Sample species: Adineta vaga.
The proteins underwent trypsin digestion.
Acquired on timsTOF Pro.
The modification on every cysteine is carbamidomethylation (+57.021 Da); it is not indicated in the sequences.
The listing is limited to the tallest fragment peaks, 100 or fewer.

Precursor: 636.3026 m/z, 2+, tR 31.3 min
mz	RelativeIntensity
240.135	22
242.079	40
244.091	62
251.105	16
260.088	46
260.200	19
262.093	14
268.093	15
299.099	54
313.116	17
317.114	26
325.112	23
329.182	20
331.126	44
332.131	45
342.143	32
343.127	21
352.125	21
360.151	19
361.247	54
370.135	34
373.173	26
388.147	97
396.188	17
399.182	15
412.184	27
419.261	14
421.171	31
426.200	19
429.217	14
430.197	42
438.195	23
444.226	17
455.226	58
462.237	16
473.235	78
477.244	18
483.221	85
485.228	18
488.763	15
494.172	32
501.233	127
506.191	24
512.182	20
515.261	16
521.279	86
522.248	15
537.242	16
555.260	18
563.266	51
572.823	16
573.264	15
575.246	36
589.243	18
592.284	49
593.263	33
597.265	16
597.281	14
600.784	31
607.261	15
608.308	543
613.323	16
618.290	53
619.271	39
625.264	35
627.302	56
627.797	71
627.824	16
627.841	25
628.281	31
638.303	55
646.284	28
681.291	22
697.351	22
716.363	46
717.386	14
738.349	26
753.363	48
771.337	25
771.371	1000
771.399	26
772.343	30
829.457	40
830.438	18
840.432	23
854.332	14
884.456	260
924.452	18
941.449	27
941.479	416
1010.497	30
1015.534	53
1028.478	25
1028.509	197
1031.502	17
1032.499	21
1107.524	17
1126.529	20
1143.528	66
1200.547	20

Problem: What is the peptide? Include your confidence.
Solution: GGDTGLYSCTLK
How sure: confident
Runners-up: none close

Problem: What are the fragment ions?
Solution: int YS = 251.105; y2 = 260.200; b4-H2O = 313.116; b4 = 331.126; a5 = 360.151; y3 = 361.247; b5-H2O = 370.135; b5 = 388.147; y8-H2O(2+) = 462.237; a6 = 473.235; b6-H2O = 483.221; b6 = 501.233; int YSCT = 512.182; y4 = 521.279; y5 = 608.308; precursor-H2O(2+) = 627.302; precursor-NH3(2+) = 627.797; b7-H2O = 646.284; y6-H2O = 753.363; y6 = 771.371; y7 = 884.456; y8-NH3 = 924.452; y8 = 941.479

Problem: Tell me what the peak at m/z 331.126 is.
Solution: m/z 331.126, ion b4, the first 4 residues (GGDT), charge 1+.

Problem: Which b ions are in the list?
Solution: b4, b5 and b6.